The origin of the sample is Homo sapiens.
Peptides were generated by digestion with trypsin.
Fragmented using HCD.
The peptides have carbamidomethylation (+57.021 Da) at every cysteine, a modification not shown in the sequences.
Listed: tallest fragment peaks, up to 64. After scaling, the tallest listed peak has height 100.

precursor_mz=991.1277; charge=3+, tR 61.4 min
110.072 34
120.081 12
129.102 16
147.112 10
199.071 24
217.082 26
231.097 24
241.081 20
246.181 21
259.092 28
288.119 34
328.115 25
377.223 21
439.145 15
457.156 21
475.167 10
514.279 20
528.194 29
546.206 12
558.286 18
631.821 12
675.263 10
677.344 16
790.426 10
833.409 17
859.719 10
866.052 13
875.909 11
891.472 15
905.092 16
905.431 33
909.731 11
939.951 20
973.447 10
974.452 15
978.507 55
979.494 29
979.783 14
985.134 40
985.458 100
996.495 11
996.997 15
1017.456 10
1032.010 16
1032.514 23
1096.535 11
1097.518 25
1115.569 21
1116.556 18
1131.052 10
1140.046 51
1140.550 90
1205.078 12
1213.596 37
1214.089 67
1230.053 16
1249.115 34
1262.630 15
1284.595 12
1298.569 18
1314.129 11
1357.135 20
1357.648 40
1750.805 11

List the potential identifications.
EESEAFSEALKEETEFHSTLYHMVK, 99%

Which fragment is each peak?
110.072 → H immonium
120.081 → F immonium
129.102 → y(1)-H2O
147.112 → y(1)
199.071 → internal ES-H2O
217.082 → internal ES
231.097 → a(2)
241.081 → b(2)-H2O
246.181 → y(2)
259.092 → b(2)
288.119 → internal SEA
328.115 → b(3)-H2O
377.223 → y(3)
457.156 → b(4)-H2O
475.167 → b(4)
514.279 → y(4)
528.194 → b(5)-H2O
546.206 → b(5)
558.286 → y(9)++
631.821 → y(10)++
675.263 → b(6)-H2O
677.344 → y(5)
790.426 → y(6)
875.909 → y(14)++
891.472 → y(7)
905.092 → y(23)+++
905.431 → y(23)+++ iso1
939.951 → y(15)++
978.507 → y(8)
985.134 → precursor-H2O+++
985.458 → precursor-NH3+++
996.495 → y(16)++
996.997 → y(16)++ iso1
1032.010 → y(17)++
1032.514 → y(17)++ iso1
1096.535 → y(18)++
1115.569 → y(9)
1131.052 → y(19)-H2O++
1140.046 → y(19)++
1140.550 → y(19)++ iso1
1205.078 → y(20)-NH3++
1213.596 → y(20)++
1214.089 → y(20)++ iso1
1249.115 → y(21)++
1262.630 → y(10)
1357.135 → y(23)++
1357.648 → y(23)++ iso1
1750.805 → y(14)